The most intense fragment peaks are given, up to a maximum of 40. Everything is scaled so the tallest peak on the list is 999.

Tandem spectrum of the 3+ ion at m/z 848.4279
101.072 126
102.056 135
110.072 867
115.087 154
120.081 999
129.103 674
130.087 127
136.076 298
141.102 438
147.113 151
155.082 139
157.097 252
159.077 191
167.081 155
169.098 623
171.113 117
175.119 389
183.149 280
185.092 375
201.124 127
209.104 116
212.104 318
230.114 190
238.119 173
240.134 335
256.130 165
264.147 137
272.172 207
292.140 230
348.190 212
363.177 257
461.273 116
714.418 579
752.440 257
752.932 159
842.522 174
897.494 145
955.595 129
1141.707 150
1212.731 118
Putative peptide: no reliable match

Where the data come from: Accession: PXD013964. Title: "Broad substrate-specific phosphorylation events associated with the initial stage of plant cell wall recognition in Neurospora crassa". Source species: Neurospora crassa. Sample details: strain: FGSC 2489; genotype: wild type; medium: Vogel's salts, pre-grown on 2% sucrose; treatment: D-galacturonic acid + L-rhamnose; dose: 1 mM each; time: 2 minute; extract: IMAC phosphopeptide enrichment. Data were collected on Q Exactive.